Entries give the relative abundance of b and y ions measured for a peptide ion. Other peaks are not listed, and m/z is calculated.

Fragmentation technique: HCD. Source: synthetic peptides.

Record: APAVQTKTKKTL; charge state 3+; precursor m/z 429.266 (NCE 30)
132.10 24 y1
169.10 268 b2
233.15 146 y2
240.13 49 b3
361.24 73 y3
474.30 98 y8 2+
523.83 414 y9 2+
559.35 999 y10 2+
590.39 98 y5
607.88 487 y11 2+
819.53 98 y7
947.59 73 y8

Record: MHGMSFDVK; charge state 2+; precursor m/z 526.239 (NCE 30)
147.11 440 y1
246.18 829 y2
269.11 999 b2
326.13 160 b3
361.21 50 y3
457.17 50 b4
460.72 729 y8 2+
508.28 90 y4
544.20 30 b5
595.31 90 y5
691.27 40 b6
726.35 80 y6
783.37 949 y7
806.30 340 b7
905.36 50 b8
920.43 130 y8

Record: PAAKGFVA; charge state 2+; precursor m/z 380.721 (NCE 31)
169.10 999 b2
189.12 380 y2
240.13 340 b3
286.66 350 b6 2+
368.23 320 b4
425.25 270 b5
521.31 350 y5
572.32 689 b6
592.35 290 y6
663.38 330 y7

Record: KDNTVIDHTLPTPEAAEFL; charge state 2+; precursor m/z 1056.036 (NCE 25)
132.10 30 y1
244.13 40 b2
279.17 140 y2
408.21 20 y3
459.22 40 b4
550.29 40 y5
558.29 90 b5
668.35 50 b12 2+
671.37 110 b6
776.38 410 y7
777.40 140 y14 2+
781.40 120 b14 2+
786.40 160 b7
816.92 330 b15 2+
852.43 430 b16 2+
877.43 40 y8
916.95 999 b17 2+
923.46 110 b8
974.48 400 y9
990.49 799 b18 2+
991.99 30 y18 2+
1024.51 120 b9
1087.57 100 y10
1137.59 440 b10
1188.61 20 y11
1325.67 40 y12
1335.69 90 b12
1440.70 30 y13